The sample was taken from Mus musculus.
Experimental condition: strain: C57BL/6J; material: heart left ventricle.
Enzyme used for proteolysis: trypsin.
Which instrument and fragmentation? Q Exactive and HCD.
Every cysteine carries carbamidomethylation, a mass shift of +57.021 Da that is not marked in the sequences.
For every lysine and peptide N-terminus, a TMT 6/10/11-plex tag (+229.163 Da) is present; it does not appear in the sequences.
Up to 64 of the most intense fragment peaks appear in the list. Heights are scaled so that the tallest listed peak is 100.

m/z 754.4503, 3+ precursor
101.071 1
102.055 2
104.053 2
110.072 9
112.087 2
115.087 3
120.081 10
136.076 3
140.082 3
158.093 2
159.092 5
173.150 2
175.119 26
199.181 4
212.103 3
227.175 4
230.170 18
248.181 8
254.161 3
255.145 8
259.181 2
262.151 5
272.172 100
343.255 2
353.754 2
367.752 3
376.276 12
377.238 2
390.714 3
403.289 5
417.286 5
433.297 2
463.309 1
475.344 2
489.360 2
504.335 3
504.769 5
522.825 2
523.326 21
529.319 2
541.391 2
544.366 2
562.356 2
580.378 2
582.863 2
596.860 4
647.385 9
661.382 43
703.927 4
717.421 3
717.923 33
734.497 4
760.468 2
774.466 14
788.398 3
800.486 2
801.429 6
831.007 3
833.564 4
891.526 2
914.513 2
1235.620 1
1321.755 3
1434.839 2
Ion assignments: immonium E at 102.055; immonium R-NH3 at 112.087; immonium F at 120.081; y1-NH3 at 158.093; y1 at 175.119; int. LL-CO at 199.181; int. LL at 227.175; cleaved tag at 230.170; y2-H2O at 254.161; y2-NH3 at 255.145; y2 at 272.172; b2^2+ at 367.752; b1 at 377.238; b3^2+ at 417.286; b5^2+ at 523.326; b6^2+ at 596.860; b7^2+ at 661.382; b8^2+ at 717.923; b2 at 734.497; b9^2+ at 774.466; b10^2+ at 831.007; b3 at 833.564; b7 at 1321.755; b8 at 1434.839
Peptide candidates:
1. FKVPDFELLLLTDPR	very strong
Formula: C102[13C]8H175N21[15N]2O27 | Calculated mass: 2260.3237 Da | Matched intensity: 71% | Bonds covered: 11 of 14 | From protein: Myozenin-2 (Myoz2, Q9JJW5) | Precursor neutral mass: 2260.329 Da